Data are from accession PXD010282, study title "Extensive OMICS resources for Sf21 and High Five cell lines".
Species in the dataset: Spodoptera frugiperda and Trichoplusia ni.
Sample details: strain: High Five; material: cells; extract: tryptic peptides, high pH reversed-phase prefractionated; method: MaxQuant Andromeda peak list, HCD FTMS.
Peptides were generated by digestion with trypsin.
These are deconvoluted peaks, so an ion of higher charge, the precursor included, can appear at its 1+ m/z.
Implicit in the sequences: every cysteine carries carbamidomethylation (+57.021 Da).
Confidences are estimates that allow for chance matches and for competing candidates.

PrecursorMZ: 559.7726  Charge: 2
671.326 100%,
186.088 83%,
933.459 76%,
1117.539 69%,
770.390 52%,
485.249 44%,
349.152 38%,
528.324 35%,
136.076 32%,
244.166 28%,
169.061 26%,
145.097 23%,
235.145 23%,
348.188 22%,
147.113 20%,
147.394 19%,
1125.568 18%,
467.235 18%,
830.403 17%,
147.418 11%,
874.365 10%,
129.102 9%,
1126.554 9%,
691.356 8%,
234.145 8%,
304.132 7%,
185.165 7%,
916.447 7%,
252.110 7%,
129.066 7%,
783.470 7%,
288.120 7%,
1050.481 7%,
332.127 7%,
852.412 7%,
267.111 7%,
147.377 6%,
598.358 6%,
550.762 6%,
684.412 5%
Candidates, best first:
1. GQYVWHNSK, probability 0.99
Formula: C51H71N15O14; Calculated monoisotopic mass: 1117.5305 Da; Bond coverage: 7 of 8; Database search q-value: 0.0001; Protein: carbonyl reductase (NADPH) (LOC113497934, A0A7E5VZ36); Order taken from the database: G1-Q2
Ions assigned: 671.326 y(5), 186.088 b(2), 933.459 y(7), 770.390 y(6), 485.249 y(4), 349.152 b(3), 136.076 imm(Y), 169.061 b(2)-NH3, 348.188 y(3), 147.113 y(1), 467.235 y(7)++, 129.102 y(1)-H2O, 234.145 y(2), 252.110 internal HN, 332.127 b(3)-NH3, 550.762 parent-H2O++